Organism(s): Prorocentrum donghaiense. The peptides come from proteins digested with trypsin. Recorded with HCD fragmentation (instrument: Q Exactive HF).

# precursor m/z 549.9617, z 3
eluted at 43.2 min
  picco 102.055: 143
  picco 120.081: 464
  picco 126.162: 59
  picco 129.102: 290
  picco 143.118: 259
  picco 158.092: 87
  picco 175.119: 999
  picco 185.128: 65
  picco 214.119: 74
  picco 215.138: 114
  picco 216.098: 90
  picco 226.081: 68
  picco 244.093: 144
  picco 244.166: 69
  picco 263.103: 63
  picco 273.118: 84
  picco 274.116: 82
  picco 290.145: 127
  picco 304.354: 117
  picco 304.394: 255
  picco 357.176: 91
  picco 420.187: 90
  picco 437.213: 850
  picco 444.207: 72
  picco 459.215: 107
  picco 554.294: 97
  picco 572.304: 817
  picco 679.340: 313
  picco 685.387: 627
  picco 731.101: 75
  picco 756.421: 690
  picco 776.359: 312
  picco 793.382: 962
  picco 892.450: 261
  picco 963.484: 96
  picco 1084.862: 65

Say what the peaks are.
m/z 102.055: immonium E
m/z 120.081: immonium F
m/z 158.092: y1-NH3
m/z 175.119: y1
m/z 185.128: int LA
m/z 214.119: int VN
m/z 216.098: int NE-CO
m/z 226.081: int NE-H2O
m/z 244.093: int NE
m/z 263.103: int FD
m/z 273.118: y2-NH3
m/z 290.145: y2
m/z 357.176: int NEL
m/z 420.187: y3-NH3
m/z 437.213: y3
m/z 459.215: b5
m/z 554.294: b6-H2O
m/z 572.304: b6
m/z 679.340: y5
m/z 685.387: b7
m/z 756.421: b8
m/z 776.359: y6-NH3
m/z 793.382: y6
m/z 892.450: y7
m/z 963.484: y8

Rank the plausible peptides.
KSGGELLAVNELFDR (99%)

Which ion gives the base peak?
The ion observed at m/z 175.119 is y1. It represents the last residue (R), charge 1+.